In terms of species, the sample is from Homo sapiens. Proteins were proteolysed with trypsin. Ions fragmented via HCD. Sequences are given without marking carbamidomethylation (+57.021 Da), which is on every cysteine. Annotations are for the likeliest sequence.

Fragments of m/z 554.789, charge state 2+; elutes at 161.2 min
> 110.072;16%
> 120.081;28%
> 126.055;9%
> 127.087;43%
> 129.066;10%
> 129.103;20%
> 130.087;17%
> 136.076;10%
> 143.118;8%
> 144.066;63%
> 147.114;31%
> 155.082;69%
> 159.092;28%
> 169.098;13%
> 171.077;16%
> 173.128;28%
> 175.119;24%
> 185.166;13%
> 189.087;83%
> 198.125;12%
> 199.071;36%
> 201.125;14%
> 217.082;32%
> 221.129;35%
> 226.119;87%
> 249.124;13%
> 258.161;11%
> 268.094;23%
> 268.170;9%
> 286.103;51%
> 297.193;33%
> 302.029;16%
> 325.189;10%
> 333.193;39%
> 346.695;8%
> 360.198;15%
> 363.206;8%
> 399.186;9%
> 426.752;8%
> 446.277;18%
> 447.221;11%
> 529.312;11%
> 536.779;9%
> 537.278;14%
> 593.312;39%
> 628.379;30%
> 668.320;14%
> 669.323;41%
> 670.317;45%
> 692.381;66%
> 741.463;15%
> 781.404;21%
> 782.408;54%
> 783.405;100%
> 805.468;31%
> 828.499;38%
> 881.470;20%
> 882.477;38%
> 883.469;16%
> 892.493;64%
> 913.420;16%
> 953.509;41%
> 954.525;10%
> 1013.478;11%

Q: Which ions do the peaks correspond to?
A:
- y1, 147.11
- y2, 333.19
- y3, 446.28
- y4, 593.31
- y5, 692.38
- y5 2+, 346.70
- y6, 805.47
- y7, 892.49
- b2, 217.08
- y1-H2O, 129.10
- y1-NH3, 130.09
- y4-CH4SO, 529.31
- y5-CH4SO, 628.38
- y6-CH4SO, 741.46
- y7-CH4SO, 828.50
- b2-H2O, 199.07
- b3-H2O, 286.10
- b4-H2O, 399.19
- a2, 189.09
- internal LVM[Oxidation], 360.20
- imm(W), 159.09

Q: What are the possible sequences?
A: DTSLVM[Oxidation]LWK
Confidence in the match: confident, 99%
Other possibilities: n/a